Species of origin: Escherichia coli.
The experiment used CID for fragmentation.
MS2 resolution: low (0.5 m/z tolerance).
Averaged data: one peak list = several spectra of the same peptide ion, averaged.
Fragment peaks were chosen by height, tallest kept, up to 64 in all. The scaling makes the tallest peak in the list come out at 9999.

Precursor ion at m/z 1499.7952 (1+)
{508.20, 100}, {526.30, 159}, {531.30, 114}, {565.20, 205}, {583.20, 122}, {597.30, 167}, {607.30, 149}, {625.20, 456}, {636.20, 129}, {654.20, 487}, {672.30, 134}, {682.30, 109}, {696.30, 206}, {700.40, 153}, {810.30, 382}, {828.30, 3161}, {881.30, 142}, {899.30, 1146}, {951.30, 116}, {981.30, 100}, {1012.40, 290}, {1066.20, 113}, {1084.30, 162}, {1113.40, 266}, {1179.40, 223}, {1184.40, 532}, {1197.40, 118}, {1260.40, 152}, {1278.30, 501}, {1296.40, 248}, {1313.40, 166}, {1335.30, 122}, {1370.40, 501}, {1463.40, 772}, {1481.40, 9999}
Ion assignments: 1481.40 -> precursor-H2O, 828.30 -> y8, 899.30 -> y9, 1184.40 -> y12, 1012.40 -> y10, 1113.40 -> y11, 1179.40 -> b12-H2O
Assignment: EGEATLAPSLDLVGK
How sure: confident
Formula: C65H110N16O24
Monoisotopic mass: 1498.7879 Da
Intensity explained: 71%
Source protein: Alkyl hydroperoxide reductase C (ahpC, P0AE08)
Residues the ladder does not order: E1-E3, P8-K15